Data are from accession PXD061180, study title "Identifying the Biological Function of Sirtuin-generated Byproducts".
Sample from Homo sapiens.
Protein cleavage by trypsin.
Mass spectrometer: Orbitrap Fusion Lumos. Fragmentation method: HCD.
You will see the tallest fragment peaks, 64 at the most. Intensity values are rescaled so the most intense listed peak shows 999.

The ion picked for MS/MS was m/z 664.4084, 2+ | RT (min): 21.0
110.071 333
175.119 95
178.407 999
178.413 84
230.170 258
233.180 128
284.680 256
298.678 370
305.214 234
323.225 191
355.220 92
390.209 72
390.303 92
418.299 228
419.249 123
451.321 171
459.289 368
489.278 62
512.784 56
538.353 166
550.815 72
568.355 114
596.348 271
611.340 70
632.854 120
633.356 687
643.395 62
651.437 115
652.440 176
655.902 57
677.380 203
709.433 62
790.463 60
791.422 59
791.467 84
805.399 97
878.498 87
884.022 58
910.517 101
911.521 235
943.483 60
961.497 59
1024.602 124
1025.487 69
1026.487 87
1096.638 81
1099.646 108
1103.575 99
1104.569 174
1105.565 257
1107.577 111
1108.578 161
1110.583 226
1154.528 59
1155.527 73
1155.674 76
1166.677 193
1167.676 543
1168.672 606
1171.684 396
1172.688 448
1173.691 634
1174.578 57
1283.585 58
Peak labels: {"y1 +K(tmtpro)": 451.321, "y2 +S": 538.353, "y3 +I": 651.437, "y6 +GSD": 910.517, "b1 +(tmtpro)-L": 418.299, "b4 +GSD": 677.380, "b5 +I": 790.463, "a1": 390.303, "precursor-NH3 2+": 655.902, "tag ion": 305.214}
Top hit: (tmtpro)-LGSDISK(tmtpro) (good, 90%)
Mods: a TMTpro tag on the N-terminus and a TMTpro tag on K7; Precursor mass error: +1.4 ppm; Matched intensity: 12%; Cleavages seen: 4 of 6; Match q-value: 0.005; Protein: Helicase MOV-10 (MOV10, Q9HCE1); Location: 95-101; Precursor neutral mass: 1326.802 Da; Stretches of unproven order: G2-D4